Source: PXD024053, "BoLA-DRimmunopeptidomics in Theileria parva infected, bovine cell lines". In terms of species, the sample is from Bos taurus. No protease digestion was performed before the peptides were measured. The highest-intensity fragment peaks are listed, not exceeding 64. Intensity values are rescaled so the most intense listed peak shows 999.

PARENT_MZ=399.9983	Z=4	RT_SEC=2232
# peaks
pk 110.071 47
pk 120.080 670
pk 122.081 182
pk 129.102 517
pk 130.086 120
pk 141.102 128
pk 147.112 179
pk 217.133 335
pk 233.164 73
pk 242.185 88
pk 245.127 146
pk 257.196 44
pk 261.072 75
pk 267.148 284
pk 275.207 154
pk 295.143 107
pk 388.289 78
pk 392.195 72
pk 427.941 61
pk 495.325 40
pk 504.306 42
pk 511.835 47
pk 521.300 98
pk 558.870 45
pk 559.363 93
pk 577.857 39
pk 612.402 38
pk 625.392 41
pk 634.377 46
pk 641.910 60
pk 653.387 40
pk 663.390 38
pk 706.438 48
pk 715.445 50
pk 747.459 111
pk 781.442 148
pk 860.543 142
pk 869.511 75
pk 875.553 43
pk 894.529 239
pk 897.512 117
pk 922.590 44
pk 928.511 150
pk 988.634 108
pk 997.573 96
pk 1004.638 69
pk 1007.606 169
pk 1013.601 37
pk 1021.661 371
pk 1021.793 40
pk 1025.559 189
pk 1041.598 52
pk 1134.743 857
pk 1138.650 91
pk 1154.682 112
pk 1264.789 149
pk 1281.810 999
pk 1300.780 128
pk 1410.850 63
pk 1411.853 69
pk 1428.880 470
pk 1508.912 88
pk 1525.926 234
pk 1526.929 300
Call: APFFIVRHQLLKK [99%]
Modified residues: none | Elemental formula: C78H125N21O15 | Precursor mass error: -1.4 ppm | Explained intensity: 69% | Residues whose order the peaks leave open: R7-L10
Assignments: 1281.810 y10 | 1134.743 y9 | 120.080 Imm-F | 129.102 y1-H2O | 1428.880 y11 | 1021.661 y8 | 217.133 internal-PF-CO | 1526.929 y12 13C | 267.148 internal-FF-CO | 1525.926 y12 | 147.112 y1 | 275.207 y2 | 1264.789 y10-NH3 | 245.127 internal-PF | 141.102 a2 | 130.086 y1-NH3 | 295.143 internal-FF | 559.363 y9-NH3++ | 1508.912 y12-NH3 | 242.185 internal-LK | 388.289 y3 | 392.195 internal-PFF | 1004.638 y8-NH3 | 1411.853 y11-NH3 | 427.941 y10+++ | 110.071 Imm-H | 922.590 y7 | 257.196 y2-H2O | 612.402 y5-NH3